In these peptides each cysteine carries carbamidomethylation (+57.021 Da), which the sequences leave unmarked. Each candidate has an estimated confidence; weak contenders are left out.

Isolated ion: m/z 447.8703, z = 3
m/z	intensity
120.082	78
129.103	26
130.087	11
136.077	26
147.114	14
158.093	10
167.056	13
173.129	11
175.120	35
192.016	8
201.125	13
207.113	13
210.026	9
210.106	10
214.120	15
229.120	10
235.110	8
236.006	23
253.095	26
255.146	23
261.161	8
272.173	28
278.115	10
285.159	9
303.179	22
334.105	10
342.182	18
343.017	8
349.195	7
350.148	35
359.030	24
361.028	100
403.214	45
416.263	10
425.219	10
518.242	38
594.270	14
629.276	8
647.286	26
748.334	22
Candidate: HDPPFTEDMPR
Match confidence: 99%
Modifications: none | Molecular formula: C58H84N16O19S | Calculated monoisotopic mass: 1340.5819 Da | Backbone bonds with an ion: 8 of 10 | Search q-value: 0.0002 | Stretches of unproven order: H1-D2, P4-F5
Assignments: y1 +R = 175.120, y2 +P = 272.173, y3 +M = 403.214, y4 +D = 518.242, y5 +E = 647.286, y6 +T = 748.334, b2 +HD = 253.095, b3 +P = 350.148, b5 +PF = 594.270, y1-NH3 = 158.093, y2-NH3 = 255.146, y5-H2O = 629.276, internal-PPF = 342.182, imm(F) = 120.082

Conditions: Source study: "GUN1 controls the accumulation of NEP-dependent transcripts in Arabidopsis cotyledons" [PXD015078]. The sample is from Arabidopsis thaliana. Sample conditions: strain: Col-0; genotype: wild type; material: seedlings (cotyledons); treatment: lincomycin; time: 6 days after sowing; extract: soluble protein fraction. The peptides result from digestion with trypsin. Which instrument? Q Exactive.